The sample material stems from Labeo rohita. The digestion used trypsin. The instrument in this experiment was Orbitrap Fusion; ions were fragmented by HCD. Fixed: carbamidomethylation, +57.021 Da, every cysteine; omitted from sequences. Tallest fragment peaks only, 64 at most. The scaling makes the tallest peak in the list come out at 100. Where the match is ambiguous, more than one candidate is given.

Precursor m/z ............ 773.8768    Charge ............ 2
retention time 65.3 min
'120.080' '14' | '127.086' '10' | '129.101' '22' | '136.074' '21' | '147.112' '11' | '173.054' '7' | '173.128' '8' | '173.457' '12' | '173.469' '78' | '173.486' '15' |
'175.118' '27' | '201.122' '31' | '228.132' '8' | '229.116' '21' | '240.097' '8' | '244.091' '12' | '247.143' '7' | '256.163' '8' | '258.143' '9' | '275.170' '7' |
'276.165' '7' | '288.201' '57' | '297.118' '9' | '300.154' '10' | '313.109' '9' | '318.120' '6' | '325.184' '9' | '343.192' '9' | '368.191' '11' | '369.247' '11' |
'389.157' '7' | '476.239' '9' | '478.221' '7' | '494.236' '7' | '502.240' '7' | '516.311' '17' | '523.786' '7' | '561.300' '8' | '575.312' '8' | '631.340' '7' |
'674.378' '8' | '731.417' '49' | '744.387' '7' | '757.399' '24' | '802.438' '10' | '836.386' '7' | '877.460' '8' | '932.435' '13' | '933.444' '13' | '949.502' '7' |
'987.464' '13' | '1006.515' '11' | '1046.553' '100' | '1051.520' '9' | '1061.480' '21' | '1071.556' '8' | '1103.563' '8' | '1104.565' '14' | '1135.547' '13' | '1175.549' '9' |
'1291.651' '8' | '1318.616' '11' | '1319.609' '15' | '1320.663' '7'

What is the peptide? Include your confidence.
VEGSLEDWDAAVQK, 99%

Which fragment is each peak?
y1-H2O = 129.101 | y1 = 147.112 | a2 = 201.122 | b2 = 229.116 | a3 = 258.143 | y2 = 275.170 | y5 = 516.311 | y6 = 631.340 | y8 = 932.435 | y8 iso1 = 933.444 | y9 = 1061.480 | y12 = 1318.616 | y12 iso1 = 1319.609

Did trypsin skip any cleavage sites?
No, none.

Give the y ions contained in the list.
y1, y2, y5, y6, y8, y9 and y12.

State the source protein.
Squamous cell carcinoma antigen recognized by T-cells 3 (H4Q32_003176, A0ABQ8MPV8), residues 574 to 587; the same sequence is also encoded elsewhere (other genes: 1).